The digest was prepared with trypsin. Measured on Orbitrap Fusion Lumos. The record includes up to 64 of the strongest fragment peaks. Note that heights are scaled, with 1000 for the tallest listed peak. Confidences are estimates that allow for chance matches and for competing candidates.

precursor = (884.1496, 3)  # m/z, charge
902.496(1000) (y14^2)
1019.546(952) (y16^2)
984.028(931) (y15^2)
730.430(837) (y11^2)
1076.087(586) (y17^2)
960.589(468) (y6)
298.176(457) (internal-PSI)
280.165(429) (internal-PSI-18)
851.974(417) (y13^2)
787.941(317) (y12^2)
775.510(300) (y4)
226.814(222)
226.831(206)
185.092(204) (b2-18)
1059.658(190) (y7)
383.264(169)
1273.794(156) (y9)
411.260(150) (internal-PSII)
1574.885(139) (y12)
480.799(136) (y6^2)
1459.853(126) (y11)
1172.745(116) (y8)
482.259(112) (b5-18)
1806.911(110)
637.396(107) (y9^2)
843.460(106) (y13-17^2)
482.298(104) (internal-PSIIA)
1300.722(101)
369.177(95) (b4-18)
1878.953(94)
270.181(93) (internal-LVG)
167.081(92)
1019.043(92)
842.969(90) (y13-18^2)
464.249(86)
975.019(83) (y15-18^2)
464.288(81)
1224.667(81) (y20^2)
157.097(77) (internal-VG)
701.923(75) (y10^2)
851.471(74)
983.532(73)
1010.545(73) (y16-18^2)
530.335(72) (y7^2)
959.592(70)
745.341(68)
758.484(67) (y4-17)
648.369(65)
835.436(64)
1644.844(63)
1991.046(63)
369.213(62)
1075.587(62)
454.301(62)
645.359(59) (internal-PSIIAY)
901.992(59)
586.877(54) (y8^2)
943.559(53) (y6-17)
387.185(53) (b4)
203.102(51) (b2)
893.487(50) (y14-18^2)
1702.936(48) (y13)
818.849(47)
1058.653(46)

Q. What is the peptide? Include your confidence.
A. TTPSIIAYTQDGETLVGQPAK[TMTpro]R
ID confidence: 0.99

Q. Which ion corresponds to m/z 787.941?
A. That peak, m/z 787.941, is y12^2: the last 12 residues (DGETLVGQPAKR), charge 2+.

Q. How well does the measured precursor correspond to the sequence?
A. Calc. m/z 884.1506, error -1.1 ppm.